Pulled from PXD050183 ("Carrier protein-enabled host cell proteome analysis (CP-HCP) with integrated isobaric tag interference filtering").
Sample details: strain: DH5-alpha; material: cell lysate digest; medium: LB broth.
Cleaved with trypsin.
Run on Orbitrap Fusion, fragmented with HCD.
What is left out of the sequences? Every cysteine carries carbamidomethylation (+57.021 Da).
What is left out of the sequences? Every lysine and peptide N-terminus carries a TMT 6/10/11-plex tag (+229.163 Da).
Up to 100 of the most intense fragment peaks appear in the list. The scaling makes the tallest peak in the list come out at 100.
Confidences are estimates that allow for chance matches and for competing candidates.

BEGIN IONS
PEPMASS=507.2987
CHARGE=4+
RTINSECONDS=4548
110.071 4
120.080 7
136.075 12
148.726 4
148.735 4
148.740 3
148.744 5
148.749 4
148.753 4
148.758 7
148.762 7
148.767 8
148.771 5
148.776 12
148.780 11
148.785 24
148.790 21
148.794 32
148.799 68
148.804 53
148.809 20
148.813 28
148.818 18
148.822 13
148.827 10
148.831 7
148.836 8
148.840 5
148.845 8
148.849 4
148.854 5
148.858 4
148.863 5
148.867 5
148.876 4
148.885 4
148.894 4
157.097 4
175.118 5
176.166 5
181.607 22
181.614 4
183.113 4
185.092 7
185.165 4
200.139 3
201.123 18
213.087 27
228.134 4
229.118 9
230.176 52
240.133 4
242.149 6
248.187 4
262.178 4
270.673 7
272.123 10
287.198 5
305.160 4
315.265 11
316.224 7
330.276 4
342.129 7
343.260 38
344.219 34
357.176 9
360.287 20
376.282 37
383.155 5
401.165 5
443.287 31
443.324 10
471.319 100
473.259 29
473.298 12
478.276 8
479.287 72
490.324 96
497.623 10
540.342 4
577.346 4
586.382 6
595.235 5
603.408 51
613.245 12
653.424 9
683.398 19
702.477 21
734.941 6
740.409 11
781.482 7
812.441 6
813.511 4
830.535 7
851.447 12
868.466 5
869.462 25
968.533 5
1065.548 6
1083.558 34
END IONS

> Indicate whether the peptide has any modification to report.
None.

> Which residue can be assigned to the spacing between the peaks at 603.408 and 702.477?
The gap is 99.069, which matches valine (V), residue mass 99.068.

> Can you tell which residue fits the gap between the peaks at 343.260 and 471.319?
Gap: 128.059 | Match: glutamine (Q) | Residue mass: 128.059

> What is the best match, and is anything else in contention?
1) LQPDEGVDIQVLNK, 0.99

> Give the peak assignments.
376.282 -> y1, 490.324 -> y2, 603.408 -> y3, 702.477 -> y4, 830.535 -> y5, 343.260 -> b1, 471.319 -> b2, 683.398 -> b4, 812.441 -> b5, 869.462 -> b6, 968.533 -> b7, 1083.558 -> b8, 473.298 -> y2-NH3, 586.382 -> y3-NH3, 813.511 -> y5-NH3, 851.447 -> b6-H2O, 1065.548 -> b8-H2O, 315.265 -> a1, 443.324 -> a2

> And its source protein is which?
Glucose-6-phosphate 1-dehydrogenase (zwf, Q8XCJ6), residues 376 to 389.

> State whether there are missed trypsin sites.
Missed cleavages: none.

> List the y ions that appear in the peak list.
y1, y2, y3, y4 and y5.

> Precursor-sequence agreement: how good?
theoretical_mz=507.2951; error=+7.1 ppm.